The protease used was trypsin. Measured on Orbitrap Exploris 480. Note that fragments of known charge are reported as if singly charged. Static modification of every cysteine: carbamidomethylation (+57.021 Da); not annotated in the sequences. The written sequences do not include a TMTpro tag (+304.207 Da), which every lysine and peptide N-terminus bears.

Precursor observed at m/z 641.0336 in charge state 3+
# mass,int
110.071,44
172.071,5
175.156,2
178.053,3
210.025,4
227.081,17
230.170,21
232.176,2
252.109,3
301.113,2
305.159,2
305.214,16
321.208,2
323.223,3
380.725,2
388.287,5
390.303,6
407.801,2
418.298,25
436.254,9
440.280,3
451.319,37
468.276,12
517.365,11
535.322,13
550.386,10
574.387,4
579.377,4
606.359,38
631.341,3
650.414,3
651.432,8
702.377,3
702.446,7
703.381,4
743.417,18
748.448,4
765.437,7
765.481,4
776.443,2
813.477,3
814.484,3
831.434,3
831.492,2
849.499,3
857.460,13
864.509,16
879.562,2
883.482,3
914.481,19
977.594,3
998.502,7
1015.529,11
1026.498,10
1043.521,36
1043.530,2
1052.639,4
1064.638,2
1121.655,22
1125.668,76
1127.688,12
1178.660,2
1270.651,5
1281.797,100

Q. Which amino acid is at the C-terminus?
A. The residue is lysine (K).

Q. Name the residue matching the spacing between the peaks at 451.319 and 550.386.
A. Taking the difference yields 99.067, in agreement with valine (V), residue mass 99.068.

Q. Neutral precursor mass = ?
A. Neutral mass: 1920.079 Da; formula: (m/z − 1.00728) × 3.

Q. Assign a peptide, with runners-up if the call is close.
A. MVAHNGEINTVK
Certainty: 99%

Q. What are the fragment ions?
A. 110.071 Imm-H | 301.113 internal NGE | 305.214 cleaved tag | 436.254 b1 | 451.319 y1 | 535.322 b2 | 550.386 y2 | 606.359 b3 | 651.432 y3 | 743.417 b4 | 748.448 y4-NH3 | 765.481 y4 | 857.460 b5 | 914.481 b6 | 1015.529 a7 | 1026.498 b7-NH3 | 1043.530 b7 | 1178.660 y8 | 1270.651 b9

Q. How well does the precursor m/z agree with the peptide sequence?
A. The mass error is +2.2 ppm, as the calculated m/z is 641.0322.

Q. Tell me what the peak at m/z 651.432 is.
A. The peak at m/z 651.432 belongs to y3, i.e. the last 3 residues (TVK), charge 1+.